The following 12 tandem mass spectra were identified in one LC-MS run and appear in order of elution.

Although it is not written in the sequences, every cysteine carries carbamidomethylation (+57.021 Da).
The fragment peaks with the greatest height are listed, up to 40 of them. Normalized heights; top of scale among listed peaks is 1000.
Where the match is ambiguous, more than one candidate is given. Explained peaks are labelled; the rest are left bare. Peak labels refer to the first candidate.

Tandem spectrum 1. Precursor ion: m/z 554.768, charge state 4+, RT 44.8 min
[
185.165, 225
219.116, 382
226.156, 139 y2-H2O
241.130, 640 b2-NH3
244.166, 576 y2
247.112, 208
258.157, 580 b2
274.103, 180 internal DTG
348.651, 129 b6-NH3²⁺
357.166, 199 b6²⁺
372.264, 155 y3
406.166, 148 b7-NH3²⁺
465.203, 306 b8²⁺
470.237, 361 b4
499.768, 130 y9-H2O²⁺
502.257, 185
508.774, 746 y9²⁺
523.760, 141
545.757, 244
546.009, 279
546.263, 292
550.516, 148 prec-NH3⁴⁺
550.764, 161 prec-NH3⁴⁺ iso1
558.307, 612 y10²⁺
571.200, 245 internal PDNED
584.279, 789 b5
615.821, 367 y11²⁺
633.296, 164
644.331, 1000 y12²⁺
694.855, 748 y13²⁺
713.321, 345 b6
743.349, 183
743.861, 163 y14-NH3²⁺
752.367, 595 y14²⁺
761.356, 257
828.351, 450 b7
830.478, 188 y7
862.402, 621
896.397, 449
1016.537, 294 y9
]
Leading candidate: TRPDNEDTGDVGESENKKPK
Reliability: firm
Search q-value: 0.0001 | Order taken from the database: T1-R2, P3-D4, G12-E13, S14-K17, P19-K20

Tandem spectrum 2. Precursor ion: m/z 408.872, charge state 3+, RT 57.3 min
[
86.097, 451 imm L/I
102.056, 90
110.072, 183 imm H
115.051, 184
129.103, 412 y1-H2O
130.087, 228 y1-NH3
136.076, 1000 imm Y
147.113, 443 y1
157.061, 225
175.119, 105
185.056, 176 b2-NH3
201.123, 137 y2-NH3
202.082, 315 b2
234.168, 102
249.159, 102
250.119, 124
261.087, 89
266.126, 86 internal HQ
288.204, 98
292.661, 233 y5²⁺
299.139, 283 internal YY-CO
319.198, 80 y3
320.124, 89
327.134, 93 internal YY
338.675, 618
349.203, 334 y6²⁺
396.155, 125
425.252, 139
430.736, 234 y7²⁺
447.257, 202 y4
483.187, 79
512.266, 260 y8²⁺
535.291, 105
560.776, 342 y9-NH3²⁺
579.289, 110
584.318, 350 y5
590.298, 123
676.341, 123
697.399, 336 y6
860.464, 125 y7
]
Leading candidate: SNYYLHQTAK
Reliability: firm
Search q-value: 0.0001 | Order taken from the database: S1-N2, T8-A9

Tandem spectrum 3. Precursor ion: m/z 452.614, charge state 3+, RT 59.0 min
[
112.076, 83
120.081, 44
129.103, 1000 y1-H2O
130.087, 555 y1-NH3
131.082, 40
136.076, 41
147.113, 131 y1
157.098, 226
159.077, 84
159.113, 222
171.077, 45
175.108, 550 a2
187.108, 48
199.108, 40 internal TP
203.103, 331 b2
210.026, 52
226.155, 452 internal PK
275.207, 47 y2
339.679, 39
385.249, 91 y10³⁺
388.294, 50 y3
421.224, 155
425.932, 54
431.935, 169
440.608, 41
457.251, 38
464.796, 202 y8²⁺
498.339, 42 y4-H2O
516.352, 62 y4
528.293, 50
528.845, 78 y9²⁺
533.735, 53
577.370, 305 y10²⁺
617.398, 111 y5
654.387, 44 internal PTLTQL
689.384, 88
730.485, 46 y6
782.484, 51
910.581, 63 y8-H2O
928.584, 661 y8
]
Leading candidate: TTPKPTLTQLKK
Reliability: firm
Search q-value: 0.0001 | Order taken from the database: P5-T6

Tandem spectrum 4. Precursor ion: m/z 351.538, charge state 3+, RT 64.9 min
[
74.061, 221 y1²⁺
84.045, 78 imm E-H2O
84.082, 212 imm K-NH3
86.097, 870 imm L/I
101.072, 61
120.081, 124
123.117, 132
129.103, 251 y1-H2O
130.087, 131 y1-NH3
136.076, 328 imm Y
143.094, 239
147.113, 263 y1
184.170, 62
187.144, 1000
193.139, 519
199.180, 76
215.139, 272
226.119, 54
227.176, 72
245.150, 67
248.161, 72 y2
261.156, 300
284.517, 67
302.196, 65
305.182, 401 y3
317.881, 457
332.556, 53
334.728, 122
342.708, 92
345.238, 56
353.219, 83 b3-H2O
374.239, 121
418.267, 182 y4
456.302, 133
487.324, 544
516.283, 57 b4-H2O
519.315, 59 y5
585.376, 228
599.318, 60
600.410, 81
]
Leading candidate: EKLYTLGTK
Reliability: firm
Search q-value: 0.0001 | Order taken from the database: E1-Y4

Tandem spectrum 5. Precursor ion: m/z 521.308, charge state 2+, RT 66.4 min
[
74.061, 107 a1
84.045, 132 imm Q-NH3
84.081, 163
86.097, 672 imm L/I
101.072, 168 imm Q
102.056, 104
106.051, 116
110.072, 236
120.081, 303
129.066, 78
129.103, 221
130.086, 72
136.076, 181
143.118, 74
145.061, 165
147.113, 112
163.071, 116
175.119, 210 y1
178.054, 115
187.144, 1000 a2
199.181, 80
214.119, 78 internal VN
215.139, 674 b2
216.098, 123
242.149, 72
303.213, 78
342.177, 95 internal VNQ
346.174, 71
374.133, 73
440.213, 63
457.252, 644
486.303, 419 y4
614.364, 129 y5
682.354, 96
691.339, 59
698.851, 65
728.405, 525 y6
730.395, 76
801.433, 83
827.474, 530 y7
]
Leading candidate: TLVNQPLTR
Reliability: firm
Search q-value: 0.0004 | Order taken from the database: T1-L2, P6-T8

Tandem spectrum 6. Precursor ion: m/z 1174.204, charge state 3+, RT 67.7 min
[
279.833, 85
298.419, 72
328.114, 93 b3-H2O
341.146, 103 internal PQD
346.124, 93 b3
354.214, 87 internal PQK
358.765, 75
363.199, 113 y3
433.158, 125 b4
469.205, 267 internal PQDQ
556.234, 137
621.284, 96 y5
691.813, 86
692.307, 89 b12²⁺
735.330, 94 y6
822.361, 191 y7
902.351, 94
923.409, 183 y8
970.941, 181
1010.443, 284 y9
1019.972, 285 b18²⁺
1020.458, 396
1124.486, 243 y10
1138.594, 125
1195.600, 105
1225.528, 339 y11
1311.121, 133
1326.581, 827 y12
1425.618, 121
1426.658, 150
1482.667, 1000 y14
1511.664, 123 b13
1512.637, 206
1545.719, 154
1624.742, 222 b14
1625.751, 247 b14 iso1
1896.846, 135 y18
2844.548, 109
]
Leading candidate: [Acetyl]-SSESPQDQPQKEQISNNVGVTTNSTSNEETSR
Reliability: firm
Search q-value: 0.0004 | Order taken from the database: S1-E3, P5-E12, S15-V18, G19-V20, T30-R32

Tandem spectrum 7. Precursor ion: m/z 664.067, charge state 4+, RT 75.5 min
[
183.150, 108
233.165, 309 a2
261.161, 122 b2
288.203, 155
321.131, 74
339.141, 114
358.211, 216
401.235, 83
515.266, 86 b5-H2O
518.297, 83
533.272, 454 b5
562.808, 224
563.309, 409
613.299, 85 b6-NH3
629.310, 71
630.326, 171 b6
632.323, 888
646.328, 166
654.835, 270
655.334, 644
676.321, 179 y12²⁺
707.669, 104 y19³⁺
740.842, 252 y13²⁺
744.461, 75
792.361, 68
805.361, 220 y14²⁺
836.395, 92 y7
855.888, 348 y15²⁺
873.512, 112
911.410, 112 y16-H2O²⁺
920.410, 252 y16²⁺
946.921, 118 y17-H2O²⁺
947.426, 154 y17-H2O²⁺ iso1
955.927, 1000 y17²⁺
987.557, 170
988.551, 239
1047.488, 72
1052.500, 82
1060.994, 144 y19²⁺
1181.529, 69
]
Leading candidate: LFGTNPIAETEESGNEKEEESSKK
Reliability: good
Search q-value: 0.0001 | Order taken from the database: L1-F2, G3-N5, S13-K17, E18-K24

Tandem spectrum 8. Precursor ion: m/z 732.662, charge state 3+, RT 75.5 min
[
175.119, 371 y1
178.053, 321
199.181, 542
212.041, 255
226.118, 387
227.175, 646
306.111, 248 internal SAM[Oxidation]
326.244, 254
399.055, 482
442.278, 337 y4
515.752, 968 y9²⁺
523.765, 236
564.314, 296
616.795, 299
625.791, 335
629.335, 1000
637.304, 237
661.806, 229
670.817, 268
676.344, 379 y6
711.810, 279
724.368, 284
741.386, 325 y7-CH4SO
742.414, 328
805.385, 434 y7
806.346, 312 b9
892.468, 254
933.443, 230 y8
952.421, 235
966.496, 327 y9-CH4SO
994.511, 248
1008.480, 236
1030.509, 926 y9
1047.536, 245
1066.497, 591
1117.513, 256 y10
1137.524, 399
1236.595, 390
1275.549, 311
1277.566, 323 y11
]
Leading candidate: AGSEGVSAM[Oxidation]ICSPQESM[Oxidation]GPLR
Reliability: good
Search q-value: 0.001 | Order taken from the database: A1-M9, S16-M17, G18-L20

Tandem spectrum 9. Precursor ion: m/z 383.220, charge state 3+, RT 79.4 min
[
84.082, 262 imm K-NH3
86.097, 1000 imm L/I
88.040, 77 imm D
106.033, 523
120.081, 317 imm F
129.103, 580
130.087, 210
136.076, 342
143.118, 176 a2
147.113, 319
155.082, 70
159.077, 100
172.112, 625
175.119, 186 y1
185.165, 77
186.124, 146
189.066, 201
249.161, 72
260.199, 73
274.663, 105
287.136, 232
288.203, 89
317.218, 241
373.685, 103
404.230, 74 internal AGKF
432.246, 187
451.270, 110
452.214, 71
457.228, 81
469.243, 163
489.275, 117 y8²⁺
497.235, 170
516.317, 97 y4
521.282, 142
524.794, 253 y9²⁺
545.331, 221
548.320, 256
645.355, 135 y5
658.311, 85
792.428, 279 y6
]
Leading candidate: VAGKFELLDR
Reliability: firm
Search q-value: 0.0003 | Order taken from the database: G3-K4, L7-D9

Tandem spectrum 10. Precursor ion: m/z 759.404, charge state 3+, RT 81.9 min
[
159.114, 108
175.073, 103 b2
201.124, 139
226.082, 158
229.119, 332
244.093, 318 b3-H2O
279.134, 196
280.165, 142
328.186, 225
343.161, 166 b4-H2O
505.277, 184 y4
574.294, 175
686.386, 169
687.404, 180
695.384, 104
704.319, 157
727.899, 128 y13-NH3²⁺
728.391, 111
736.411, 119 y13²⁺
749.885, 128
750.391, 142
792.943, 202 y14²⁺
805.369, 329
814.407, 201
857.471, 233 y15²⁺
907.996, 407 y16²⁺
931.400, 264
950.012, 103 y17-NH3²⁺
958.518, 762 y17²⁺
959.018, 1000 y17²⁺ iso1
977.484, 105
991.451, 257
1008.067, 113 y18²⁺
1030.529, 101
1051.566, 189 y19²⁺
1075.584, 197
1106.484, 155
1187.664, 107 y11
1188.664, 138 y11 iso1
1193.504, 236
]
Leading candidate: SSSVTTELQRPSSVVVNPNFK
Reliability: good
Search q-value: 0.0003 | Order taken from the database: Q9-R10, P11-N17, P18-K21

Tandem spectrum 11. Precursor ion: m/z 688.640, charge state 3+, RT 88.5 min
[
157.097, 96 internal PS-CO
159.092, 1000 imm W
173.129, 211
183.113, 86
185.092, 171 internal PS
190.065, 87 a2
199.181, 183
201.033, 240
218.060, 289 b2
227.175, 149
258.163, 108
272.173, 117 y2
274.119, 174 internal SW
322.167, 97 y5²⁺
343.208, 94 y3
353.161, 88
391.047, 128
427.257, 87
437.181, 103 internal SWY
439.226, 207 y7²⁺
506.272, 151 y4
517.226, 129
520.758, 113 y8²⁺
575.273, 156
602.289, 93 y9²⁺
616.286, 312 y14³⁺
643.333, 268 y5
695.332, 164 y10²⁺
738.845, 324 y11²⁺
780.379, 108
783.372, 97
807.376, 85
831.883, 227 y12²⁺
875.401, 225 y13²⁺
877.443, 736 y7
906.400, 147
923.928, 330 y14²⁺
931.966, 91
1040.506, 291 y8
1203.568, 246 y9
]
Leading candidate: GCPSWSWYYPHHYAPR
Reliability: firm
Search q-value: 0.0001 | Order taken from the database: G1-C2, P10-H11, P15-R16

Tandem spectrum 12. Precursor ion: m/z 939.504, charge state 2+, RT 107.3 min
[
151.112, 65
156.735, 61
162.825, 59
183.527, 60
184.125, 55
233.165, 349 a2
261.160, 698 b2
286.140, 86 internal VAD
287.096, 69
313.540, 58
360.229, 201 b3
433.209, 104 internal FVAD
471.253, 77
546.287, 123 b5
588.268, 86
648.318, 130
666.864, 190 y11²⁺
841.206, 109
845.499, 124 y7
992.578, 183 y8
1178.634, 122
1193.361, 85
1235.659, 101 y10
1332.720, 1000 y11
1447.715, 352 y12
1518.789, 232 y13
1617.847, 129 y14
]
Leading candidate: IFVADPNEFTTELLLR
Reliability: good
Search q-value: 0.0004 | Order taken from the database: I1-F2, N7-E8, T10-R16

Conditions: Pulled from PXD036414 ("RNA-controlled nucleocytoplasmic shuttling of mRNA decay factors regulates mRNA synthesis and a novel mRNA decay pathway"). This sample is of Saccharomyces cerevisiae origin. FLAG-tagged Xrn1 interactome affinity purified from yeast, separated by SDS-PAGE, in-gel trypsin digestion, LC-MS/MS on Q Exactive. The sample: treatment: anti-FLAG pull-down (bait Xrn1-FLAG); extract: SDS-PAGE in-gel tryptic digest. Digest: trypsin. Fragmentation: HCD; instrument: Q Exactive.